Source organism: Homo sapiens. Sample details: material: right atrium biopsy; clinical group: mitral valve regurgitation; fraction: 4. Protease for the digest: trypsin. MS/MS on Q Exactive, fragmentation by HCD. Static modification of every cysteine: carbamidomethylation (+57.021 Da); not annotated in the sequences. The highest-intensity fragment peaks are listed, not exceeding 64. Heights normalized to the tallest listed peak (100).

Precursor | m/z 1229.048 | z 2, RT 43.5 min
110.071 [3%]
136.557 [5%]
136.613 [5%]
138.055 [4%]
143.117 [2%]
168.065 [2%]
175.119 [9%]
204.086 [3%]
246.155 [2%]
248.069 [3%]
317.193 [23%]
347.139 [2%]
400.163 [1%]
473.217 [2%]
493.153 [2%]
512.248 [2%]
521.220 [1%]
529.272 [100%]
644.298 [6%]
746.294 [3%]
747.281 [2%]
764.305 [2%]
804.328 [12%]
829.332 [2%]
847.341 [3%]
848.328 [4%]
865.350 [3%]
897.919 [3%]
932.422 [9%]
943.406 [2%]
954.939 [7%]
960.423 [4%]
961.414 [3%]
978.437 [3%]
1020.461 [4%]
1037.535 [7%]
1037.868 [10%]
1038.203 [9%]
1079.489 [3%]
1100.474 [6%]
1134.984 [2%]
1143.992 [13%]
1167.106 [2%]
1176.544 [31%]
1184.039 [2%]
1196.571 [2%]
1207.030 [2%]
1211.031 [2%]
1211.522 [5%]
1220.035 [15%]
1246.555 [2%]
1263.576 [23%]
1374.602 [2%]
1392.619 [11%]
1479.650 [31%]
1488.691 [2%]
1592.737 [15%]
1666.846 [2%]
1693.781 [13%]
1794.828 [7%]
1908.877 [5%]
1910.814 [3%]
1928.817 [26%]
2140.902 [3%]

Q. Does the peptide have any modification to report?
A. None to report.

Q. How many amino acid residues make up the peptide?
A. 22 residues long.

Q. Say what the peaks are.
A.
a2: 143.117
y1: 175.119
y2: 246.155
internal-SC: 248.069
y3: 317.193
internal-MNT: 347.139
b4-H2O: 400.163
internal-SCMN: 493.153
y5-NH3: 512.248
y5: 529.272
y6: 644.298
b7-H2O: 746.294
b7-NH3: 747.281
b7: 764.305
y7: 804.328
b8-H2O: 847.341
b8-NH3: 848.328
b8: 865.350
y16²⁺: 897.919
y8: 932.422
y17²⁺: 954.939
b9-H2O: 960.423
b9-NH3: 961.414
b9: 978.437
y18²⁺: 1020.461
y9: 1079.489
y19²⁺: 1100.474
y20-H2O²⁺: 1134.984
y20²⁺: 1143.992
y10: 1176.544
p-H2O²⁺: 1220.035
y11-NH3: 1246.555
y11: 1263.576
y12-H2O: 1374.602
y12: 1392.619
y13: 1479.650
y14: 1592.737
y15: 1693.781
y16: 1794.828
y17: 1908.877
b17-H2O: 1910.814
b17: 1928.817
b19: 2140.902

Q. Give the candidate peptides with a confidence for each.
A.
1. GISCMNTTLSESPFKCDPDAAR 99%

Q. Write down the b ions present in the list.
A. b7, b8, b9, b17 and b19.

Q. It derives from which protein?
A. Inorganic pyrophosphatase (PPA1, Q15181), residues 239 to 260.